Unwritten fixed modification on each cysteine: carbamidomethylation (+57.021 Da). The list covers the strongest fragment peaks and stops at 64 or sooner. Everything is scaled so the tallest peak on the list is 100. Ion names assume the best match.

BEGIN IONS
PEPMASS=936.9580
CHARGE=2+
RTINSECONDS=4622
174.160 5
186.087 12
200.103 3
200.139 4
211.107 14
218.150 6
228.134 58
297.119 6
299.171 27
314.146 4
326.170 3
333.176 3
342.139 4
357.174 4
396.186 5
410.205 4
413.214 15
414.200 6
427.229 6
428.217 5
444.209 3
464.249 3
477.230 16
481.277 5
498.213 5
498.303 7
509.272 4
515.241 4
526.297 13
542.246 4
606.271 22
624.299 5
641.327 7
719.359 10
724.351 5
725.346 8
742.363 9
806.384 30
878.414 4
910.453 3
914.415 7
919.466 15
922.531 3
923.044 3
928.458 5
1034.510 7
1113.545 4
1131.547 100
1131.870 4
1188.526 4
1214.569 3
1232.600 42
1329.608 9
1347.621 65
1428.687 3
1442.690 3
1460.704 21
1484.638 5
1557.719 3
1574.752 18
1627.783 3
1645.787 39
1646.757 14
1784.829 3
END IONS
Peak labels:
- 186.09: int AN
- 200.10: int QA
- 200.14: a2
- 211.11: b2-NH3
- 218.15: y2
- 228.13: b2
- 299.17: b3
- 314.15: int QAN
- 326.17: int PDI
- 333.18: y3
- 396.19: b4-NH3
- 413.21: b4
- 414.20: int ANLD
- 427.23: int QANL
- 444.21: int NLDT
- 477.23: y5
- 498.30: a5
- 509.27: b5-NH3
- 526.30: b5
- 606.27: y6
- 624.30: b6-NH3
- 641.33: b6
- 719.36: y7
- 725.35: b7-NH3
- 742.36: b7
- 806.38: y8
- 878.41: y17-H2O++
- 919.47: y9
- 928.46: precursor-NH3++
- 1034.51: y10
- 1113.55: y11-H2O
- 1131.55: y11
- 1232.60: y12
- 1329.61: y13-H2O
- 1347.62: y13
- 1442.69: y14-H2O
- 1460.70: y14
- 1557.72: y15-NH3
- 1574.75: y15
- 1627.78: y16-H2O
- 1645.79: y16
Likeliest peptide: VQANLDTPDISIEGSDAK (secure, 99%)
Modifications: none
Mass error: -5.2 ppm
Intensity explained: 86%

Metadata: Biological source: Cricetulus griseus. Experimental condition: strain: CHO-K1 (monoclonal antibody producing); material: cells; medium: SFM-II; treatment: 37 °C (no shift). Digestion of the proteins employed trypsin. Spectra were acquired by HCD fragmentation; the instrument was Orbitrap Eclipse.